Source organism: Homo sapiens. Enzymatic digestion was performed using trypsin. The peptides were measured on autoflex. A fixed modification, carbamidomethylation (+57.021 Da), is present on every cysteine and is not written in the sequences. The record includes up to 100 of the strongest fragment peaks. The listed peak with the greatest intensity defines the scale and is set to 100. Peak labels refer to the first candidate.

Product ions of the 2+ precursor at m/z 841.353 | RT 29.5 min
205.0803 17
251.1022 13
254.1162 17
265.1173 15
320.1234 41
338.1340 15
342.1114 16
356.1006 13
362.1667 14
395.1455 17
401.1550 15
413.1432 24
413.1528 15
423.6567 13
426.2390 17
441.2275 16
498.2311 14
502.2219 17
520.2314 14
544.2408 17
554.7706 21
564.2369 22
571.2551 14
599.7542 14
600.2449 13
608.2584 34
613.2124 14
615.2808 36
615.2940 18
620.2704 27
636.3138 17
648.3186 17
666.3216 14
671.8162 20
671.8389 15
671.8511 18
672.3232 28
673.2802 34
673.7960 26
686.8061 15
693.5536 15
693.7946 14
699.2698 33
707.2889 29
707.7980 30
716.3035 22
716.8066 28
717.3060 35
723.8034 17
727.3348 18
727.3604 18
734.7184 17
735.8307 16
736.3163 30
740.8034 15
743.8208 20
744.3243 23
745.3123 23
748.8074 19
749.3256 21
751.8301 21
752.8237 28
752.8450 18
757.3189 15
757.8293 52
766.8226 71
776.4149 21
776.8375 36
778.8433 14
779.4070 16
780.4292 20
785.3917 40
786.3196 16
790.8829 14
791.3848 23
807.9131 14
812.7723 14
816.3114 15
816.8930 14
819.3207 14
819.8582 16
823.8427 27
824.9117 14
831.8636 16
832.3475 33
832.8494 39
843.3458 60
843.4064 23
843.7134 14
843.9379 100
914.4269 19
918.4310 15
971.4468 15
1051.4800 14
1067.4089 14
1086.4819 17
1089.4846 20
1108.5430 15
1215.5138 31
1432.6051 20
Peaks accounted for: {"y(2) +TM": 251.1022, "y(3) +S": 338.1340, "y(10)": 1067.4089, "b(5)": 615.2940, "b(6) +G": 672.3232, "b(7) +L": 785.3917, "b(8) +E": 914.4269, "b(9) +G": 971.4468, "b(10) +D": 1086.4819, "b(11) +E": 1215.5138, "b(11)++": 608.2584, "b(13)++ +ES": 716.3035, "b(14)++ +T": 766.8226, "y(3)-H2O": 320.1234, "b(11)-NH3++": 599.7542, "b(13)-H2O++": 707.2889, "b(13)-NH3++": 707.7980, "b(14)-H2O++": 757.8293, "prec-H2O++": 832.3475, "prec-NH3++": 832.8494, "b(13)++ isotope": 716.8066, "b(13)++ 2nd isotope": 717.3060}
Possible peptides:
1. SKDHFGLEGDEESTM - high, 99%
Mods: none
Theoretical neutral mass: 1680.6937 Da
Explained intensity: 29%
Bonds covered: 10 of 14
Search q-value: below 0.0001
Protein's organism: Homo sapiens
Neutral mass: 1680.691 Da